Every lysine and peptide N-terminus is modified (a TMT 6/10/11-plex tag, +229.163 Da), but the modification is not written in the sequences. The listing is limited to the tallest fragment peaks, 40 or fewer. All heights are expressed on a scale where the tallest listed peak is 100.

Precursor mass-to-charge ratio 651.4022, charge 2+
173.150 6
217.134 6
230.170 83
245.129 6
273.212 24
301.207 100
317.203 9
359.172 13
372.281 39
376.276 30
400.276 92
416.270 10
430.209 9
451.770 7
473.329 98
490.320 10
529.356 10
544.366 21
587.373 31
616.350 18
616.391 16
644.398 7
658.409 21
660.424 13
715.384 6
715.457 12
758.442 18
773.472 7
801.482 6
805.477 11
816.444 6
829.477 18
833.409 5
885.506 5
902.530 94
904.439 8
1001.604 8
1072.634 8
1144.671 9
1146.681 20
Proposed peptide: AVPFNAPK (secure)
Calculated monoisotopic mass: 1300.7909 Da | Share of listed intensity explained: 78% | From protein: Coiled-coil domain containing 124 (CCDC124, A0A8C0S442) | Species: Canis lupus | Precursor neutral mass: 1300.790 Da
Ions assigned:
376.276,y1 +K
473.329,y2 +P
544.366,y3 +A
658.409,y4 +N
805.477,y5 +F
902.530,y6 +P
451.770,y6^2
1001.604,y7 +V
301.207,b1 +A
400.276,b2 +V
644.398,b4 +PF
758.442,b5 +N
829.477,b6 +A
885.506,y6-17
273.212,a1
372.281,a2
801.482,a6
217.134,int. PF-28
245.129,int. PF
359.172,int. PFN
430.209,int. PFNA
230.170,intact tag

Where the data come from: The sample comes from Canis lupus familiaris. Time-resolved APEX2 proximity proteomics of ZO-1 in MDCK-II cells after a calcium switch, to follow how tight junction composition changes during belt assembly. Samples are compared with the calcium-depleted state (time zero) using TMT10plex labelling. Recorded for this sample: strain: MDCK-II. Protein digestion was performed with trypsin. Source instrument: Orbitrap Fusion Lumos.